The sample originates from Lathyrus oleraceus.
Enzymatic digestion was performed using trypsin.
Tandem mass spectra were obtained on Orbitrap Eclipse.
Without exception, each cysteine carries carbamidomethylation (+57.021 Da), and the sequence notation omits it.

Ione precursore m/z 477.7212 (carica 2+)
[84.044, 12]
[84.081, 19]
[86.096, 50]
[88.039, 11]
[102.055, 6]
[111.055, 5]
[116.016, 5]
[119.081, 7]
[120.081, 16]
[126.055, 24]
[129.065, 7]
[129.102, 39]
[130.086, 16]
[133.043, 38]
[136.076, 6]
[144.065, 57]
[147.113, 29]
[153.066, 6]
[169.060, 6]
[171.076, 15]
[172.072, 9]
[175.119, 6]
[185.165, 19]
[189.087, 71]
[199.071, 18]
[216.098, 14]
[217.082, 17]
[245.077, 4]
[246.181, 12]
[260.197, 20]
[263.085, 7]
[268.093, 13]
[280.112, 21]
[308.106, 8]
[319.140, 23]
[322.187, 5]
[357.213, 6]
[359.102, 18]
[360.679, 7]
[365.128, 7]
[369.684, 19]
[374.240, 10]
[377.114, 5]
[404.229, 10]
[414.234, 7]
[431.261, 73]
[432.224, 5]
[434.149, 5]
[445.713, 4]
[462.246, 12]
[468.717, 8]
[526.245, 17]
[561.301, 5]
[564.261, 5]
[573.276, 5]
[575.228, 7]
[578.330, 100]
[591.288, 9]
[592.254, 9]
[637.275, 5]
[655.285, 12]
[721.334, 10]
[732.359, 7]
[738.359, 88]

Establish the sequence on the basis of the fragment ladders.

Precursor: m/z 477.7212; charge: 2+; neutral mass: 953.428 Da.

Start at 19.018 (water plus a proton) and follow the y series from the C-terminus:
y1 147.113: +128.095 = K
y2 260.197: +113.084 = L/I
y3 374.240: +114.043 = N
y4 431.261: +57.021 = G
y5 578.330: +147.069 = F
y6 738.359: +160.029 = C(+57.02)
Last y ion to MH+: 216.08 = a gap (could be D + T, or E + S, in either order)

Beginning at a proton (1.007), read the b ions from the N-terminus:
b2 217.082: +216.075 = a gap (could be D + T, or E + S, in either order)
b3 377.114: +160.032 = C(+57.02)

Putting the steps together: [gap 216.075]CFGNLK. This is not a full sequence. Any L could be I.

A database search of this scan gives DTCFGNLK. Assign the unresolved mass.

216.075: DT, 216.075 by calculation
Peptide mass: 953.428 Da (calculated).

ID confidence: high
What each peak is:
84.081 imm. K-NH3
86.096 imm. L/I
88.039 a1
120.081 imm. F
129.102 y1-H2O
130.086 y1-NH3
133.043 imm. C(cam)
147.113 y1
172.072 int(GN)
189.087 a2
199.071 b2-H2O
217.082 b2
260.197 y2
280.112 int(CF-CO)
308.106 int(CF)
319.140 int(FGN)
357.213 y3-NH3
359.102 b3-H2O
365.128 int(CFG)
369.684 y6^2
374.240 y3
377.114 b3
414.234 y4-NH3
431.261 y4
432.224 int(FGNL)
468.717 prec-H2O^2
561.301 y5-NH3
578.330 y5
721.334 y6-NH3
738.359 y6